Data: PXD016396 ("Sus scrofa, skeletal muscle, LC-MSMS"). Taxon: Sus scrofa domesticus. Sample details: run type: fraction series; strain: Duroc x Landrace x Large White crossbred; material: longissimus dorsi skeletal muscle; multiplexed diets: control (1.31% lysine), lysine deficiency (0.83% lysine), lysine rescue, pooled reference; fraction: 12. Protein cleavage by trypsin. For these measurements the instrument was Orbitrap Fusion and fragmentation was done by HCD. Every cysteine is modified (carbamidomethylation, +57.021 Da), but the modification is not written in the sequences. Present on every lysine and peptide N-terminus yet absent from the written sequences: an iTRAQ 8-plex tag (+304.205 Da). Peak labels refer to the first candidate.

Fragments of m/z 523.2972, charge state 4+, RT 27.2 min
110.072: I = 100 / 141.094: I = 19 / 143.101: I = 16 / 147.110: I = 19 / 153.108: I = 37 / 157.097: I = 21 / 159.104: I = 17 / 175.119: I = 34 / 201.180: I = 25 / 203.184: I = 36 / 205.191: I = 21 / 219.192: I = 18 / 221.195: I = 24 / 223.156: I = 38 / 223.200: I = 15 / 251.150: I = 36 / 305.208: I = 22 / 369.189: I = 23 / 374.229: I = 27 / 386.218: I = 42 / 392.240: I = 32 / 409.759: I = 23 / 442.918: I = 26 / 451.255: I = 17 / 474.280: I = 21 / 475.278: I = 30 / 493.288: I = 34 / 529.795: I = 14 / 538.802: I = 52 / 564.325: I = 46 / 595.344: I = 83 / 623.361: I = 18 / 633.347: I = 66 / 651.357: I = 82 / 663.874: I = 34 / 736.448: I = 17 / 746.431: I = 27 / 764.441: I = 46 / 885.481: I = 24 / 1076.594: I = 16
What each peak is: y_1 +R = 175.119 | y_3 +PN = 386.218 | y_4^2+ +K = 409.759 | y_5^2+ +E = 474.280 | y_6 +E = 1076.594 | y_6^2+ = 538.802 | y_7^2+ +L = 595.344 | y_8^2+ +H = 663.874 | y_8^3+ = 442.918 | b_1 +S = 392.240 | b_2 +T = 493.288 | b_3 +A = 564.325 | b_4 +S = 651.357 | b_5 +L = 764.441 | b_6^2+ +H = 451.255 | y_3-17 = 369.189 | y_6-18^2+ = 529.795 | b_2-18 = 475.278 | b_4-18 = 633.347 | b_5-18 = 746.431 | a_4 = 623.361 | a_5 = 736.448 | int LH-28 = 223.156 | int LH = 251.150 | imm H = 110.072
Proposed sequence: STASLHLEEKPNR (prob. 99%)
Modifications: only the fixed ones | Elemental formula: C76[13C]14H152N26[15N]2O28 | Theoretical neutral mass: 2089.1741 Da | Precursor error: -6.9 ppm | Cleavages seen: 11 of 12 | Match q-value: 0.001 | Order not shown by the fragments: P11-N12